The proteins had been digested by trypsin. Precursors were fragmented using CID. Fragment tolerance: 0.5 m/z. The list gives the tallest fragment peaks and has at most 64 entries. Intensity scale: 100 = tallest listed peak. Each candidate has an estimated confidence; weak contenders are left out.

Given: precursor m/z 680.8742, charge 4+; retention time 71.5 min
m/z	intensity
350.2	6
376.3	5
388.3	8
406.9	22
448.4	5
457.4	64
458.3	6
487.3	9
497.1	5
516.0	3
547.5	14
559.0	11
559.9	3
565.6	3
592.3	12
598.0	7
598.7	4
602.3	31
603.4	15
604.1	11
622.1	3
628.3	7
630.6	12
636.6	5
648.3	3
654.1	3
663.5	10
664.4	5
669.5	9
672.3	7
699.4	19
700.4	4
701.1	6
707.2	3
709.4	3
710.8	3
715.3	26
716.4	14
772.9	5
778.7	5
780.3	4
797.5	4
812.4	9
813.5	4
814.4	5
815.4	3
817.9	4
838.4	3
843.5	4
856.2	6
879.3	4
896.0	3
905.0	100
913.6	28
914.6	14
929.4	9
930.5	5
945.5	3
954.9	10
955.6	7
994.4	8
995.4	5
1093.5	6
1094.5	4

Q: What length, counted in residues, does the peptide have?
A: Residues: 23.

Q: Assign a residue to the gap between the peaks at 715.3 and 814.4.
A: A residue mass of 99.1, that of valine (V), matches the observed gap of 99.1.

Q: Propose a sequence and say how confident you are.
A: (tmt)-TPSLALTPPQAEQEVDVLDVNVR
Est. probability: 99%
Other candidates: none

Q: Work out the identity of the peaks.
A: y3+ (388.3), y4+ (487.3), y5+ (602.3), y6+ (715.3), y7+ (814.4), y8+ (929.4), y16++ (905.0), y17++ (954.9), b4+ (628.3), b5+ (699.4), b6+ (812.4), b6++ (406.9), b7+ (913.6), b7++ (457.4), y5+ isotope (603.4), b5+ isotope (700.4), y6+ isotope (716.4), b6+ isotope (813.5), y7+ isotope (815.4), b7+ isotope (914.6), y8+ isotope (930.5)

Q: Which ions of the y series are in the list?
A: y3, y4, y5, y6, y7, y8, y16 and y17.